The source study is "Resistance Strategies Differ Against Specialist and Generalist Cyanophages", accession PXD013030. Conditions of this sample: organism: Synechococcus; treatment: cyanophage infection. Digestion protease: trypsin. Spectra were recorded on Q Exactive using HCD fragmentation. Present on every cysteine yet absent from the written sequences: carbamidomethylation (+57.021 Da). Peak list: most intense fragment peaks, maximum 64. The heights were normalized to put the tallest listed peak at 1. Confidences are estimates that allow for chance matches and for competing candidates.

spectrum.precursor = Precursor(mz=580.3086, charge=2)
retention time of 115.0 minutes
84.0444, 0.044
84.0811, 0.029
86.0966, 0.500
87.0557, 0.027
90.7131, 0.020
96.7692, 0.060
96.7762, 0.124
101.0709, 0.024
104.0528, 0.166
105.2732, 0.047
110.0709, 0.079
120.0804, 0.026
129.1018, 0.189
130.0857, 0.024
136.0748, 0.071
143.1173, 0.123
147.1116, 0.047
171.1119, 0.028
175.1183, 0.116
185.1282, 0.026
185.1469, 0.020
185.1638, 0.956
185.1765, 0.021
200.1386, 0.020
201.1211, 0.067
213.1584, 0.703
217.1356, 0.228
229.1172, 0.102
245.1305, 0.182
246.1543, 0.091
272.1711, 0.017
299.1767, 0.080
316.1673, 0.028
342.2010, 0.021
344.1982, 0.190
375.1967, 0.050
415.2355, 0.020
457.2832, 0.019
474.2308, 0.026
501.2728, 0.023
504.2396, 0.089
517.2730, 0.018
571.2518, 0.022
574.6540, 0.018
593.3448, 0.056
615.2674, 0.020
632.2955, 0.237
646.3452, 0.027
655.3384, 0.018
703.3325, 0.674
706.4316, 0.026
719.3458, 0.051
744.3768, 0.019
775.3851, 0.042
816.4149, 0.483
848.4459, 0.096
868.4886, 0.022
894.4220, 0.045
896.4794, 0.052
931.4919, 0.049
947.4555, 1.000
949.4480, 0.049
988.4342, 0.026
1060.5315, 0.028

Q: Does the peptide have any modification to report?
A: No reportable modification.

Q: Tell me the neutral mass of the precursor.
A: 1158.603 Da, the result of (m/z minus 1.00728) times 2.

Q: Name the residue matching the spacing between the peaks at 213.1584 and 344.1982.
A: Gap: 131.0398 | Match: methionine (M) | Residue mass: 131.0405

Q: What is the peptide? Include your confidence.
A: VIMLAQEEAR, 0.99

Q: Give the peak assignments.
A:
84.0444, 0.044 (E-H2O immonium)
84.0811, 0.029 (unknown)
86.0966, 0.500 (L/I immonium)
87.0557, 0.027 (unknown)
90.7131, 0.020 (unknown)
96.7692, 0.060 (unknown)
96.7762, 0.124 (unknown)
101.0709, 0.024 (Q immonium)
104.0528, 0.166 (M immonium)
105.2732, 0.047 (unknown)
110.0709, 0.079 (unknown)
120.0804, 0.026 (unknown)
129.1018, 0.189 (unknown)
130.0857, 0.024 (unknown)
136.0748, 0.071 (unknown)
143.1173, 0.123 (unknown)
147.1116, 0.047 (unknown)
171.1119, 0.028 (unknown)
175.1183, 0.116 (y1+)
185.1282, 0.026 (LA internal)
185.1469, 0.020 (unknown)
185.1638, 0.956 (a2+)
185.1765, 0.021 (unknown)
200.1386, 0.020 (unknown)
201.1211, 0.067 (unknown)
213.1584, 0.703 (b2+)
217.1356, 0.228 (IM-CO internal)
229.1172, 0.102 (unknown)
245.1305, 0.182 (IM internal)
246.1543, 0.091 (y2+)
272.1711, 0.017 (unknown)
299.1767, 0.080 (unknown)
316.1673, 0.028 (MLA internal)
342.2010, 0.021 (unknown)
344.1982, 0.190 (b3+)
375.1967, 0.050 (y3+)
415.2355, 0.020 (unknown)
457.2832, 0.019 (b4+)
474.2308, 0.026 (y8++)
501.2728, 0.023 (unknown)
504.2396, 0.089 (y4+)
517.2730, 0.018 (unknown)
571.2518, 0.022 (unknown)
574.6540, 0.018 (unknown)
593.3448, 0.056 (unknown)
615.2674, 0.020 (y5-NH3+)
632.2955, 0.237 (y5+)
646.3452, 0.027 (unknown)
655.3384, 0.018 (unknown)
703.3325, 0.674 (y6+)
706.4316, 0.026 (unknown)
719.3458, 0.051 (unknown)
744.3768, 0.019 (unknown)
775.3851, 0.042 (unknown)
816.4149, 0.483 (y7+)
848.4459, 0.096 (unknown)
868.4886, 0.022 (unknown)
894.4220, 0.045 (unknown)
896.4794, 0.052 (unknown)
931.4919, 0.049 (unknown)
947.4555, 1.000 (y8+)
949.4480, 0.049 (unknown)
988.4342, 0.026 (unknown)
1060.5315, 0.028 (y9+)

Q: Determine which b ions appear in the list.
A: b2, b3 and b4.